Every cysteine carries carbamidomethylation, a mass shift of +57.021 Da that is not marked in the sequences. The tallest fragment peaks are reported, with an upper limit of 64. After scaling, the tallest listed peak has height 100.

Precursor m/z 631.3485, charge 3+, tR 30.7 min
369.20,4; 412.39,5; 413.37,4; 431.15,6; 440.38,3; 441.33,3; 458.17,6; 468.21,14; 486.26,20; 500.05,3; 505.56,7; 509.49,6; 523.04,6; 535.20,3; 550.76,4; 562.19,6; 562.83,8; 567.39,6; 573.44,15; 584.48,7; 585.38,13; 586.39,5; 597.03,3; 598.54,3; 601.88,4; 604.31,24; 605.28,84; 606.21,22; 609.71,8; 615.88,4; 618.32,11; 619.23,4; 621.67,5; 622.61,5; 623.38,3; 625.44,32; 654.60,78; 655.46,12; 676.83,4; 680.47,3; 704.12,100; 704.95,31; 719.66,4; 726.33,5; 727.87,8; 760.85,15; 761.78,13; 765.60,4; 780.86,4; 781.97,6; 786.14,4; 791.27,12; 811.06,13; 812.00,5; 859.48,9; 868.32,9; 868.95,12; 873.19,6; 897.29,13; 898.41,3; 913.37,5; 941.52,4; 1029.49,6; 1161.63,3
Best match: VGDTLVGQIGEIHPMVVK 99%
Mods: none
Molecular formula: C84H142N22O25S
Monoisotopic mass: 1891.0237 Da
Precursor mass error: -0.0 ppm
Backbone bonds with an ion: 8 of 17
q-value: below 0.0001
From protein: Phenylalanine--tRNA ligase beta subunit (pheT, A0AAC9W4F7)
Neutral mass: 1891.024 Da
Residues whose order the peaks leave open: G7-I9, G10-H13, P14-K18
Explained peaks:
369.20,4 (n/a); 412.39,5 (n/a); 413.37,4 (n/a); 431.15,6 (n/a); 440.38,3 (n/a); 441.33,3 (n/a); 458.17,6 (n/a); 468.21,14 (b5-H2O); 486.26,20 (b5); 500.05,3 (n/a); 505.56,7 (y9++); 509.49,6 (n/a); 523.04,6 (n/a); 535.20,3 (n/a); 550.76,4 (n/a); 562.19,6 (n/a); 562.83,8 (n/a); 567.39,6 (b6-H2O); 573.44,15 (y5); 584.48,7 (n/a); 585.38,13 (b6); 586.39,5 (b6 13C); 597.03,3 (n/a); 598.54,3 (n/a); 601.88,4 (n/a); 604.31,24 (n/a); 605.28,84 (n/a); 606.21,22 (n/a); 609.71,8 (n/a); 615.88,4 (n/a); 618.32,11 (n/a); 619.23,4 (n/a); 621.67,5 (n/a); 622.61,5 (n/a); 623.38,3 (n/a); 625.44,32 (p-H2O+++); 654.60,78 (y12++); 655.46,12 (n/a); 676.83,4 (n/a); 680.47,3 (n/a); 704.12,100 (y13++); 704.95,31 (n/a); 719.66,4 (n/a); 726.33,5 (n/a); 727.87,8 (n/a); 760.85,15 (y14++); 761.78,13 (n/a); 765.60,4 (n/a); 780.86,4 (n/a); 781.97,6 (n/a); 786.14,4 (n/a); 791.27,12 (n/a); 811.06,13 (y15++); 812.00,5 (n/a); 859.48,9 (y16-H2O++); 868.32,9 (n/a); 868.95,12 (y16++); 873.19,6 (n/a); 897.29,13 (y17++); 898.41,3 (n/a); 913.37,5 (n/a); 941.52,4 (n/a); 1029.49,6 (n/a); 1161.63,3 (n/a)

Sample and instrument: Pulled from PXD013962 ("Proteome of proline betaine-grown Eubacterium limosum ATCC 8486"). The biological source of the sample is Eubacterium limosum. The study asks which enzymes let the human gut acetogen Eubacterium limosum demethylate proline betaine to N-methyl proline. Cells grown on defined medium with proline betaine were profiled by proteomics, and the proteomes were compared with lactate-grown cells to find the proline betaine:tetrahydrofolate methyltransferase system. Recorded for this sample: strain: ATCC 8486; material: cells; medium: defined medium with 50 mM proline betaine; treatment: growth substrate proline betaine. Protease used: trypsin. MS used: Orbitrap Fusion. Fragment masses are of low resolution, good to about 0.5 m/z.